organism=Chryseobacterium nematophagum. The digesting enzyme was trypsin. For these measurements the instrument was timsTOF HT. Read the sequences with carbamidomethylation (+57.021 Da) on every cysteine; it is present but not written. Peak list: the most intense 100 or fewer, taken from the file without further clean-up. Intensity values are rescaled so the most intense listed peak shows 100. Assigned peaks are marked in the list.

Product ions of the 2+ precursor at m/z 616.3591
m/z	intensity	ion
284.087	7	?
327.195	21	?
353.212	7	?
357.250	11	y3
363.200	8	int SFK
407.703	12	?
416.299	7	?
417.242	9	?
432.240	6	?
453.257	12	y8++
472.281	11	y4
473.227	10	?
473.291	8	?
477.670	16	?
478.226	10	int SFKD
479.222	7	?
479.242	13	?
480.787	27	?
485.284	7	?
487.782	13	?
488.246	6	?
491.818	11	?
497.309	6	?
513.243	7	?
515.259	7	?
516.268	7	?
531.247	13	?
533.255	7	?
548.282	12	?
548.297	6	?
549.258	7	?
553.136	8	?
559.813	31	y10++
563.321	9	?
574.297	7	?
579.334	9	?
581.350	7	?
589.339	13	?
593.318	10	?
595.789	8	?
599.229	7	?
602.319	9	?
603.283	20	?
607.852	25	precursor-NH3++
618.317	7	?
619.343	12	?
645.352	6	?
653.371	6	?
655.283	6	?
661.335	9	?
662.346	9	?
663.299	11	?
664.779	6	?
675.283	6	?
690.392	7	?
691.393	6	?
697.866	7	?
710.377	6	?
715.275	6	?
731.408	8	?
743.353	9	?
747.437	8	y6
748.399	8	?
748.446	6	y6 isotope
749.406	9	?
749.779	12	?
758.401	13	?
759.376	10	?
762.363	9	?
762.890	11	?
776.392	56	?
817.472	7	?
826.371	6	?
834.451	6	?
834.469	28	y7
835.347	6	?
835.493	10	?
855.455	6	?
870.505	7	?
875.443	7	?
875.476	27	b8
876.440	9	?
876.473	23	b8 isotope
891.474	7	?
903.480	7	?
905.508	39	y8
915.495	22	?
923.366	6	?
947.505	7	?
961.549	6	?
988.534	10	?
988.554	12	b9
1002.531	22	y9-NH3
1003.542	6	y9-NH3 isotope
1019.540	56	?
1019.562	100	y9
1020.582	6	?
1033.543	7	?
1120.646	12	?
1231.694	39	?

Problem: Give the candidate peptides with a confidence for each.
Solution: IVNASFKDLPK, confident, 99%

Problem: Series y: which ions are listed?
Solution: y3, y4, y6, y7, y8, y9 and y10.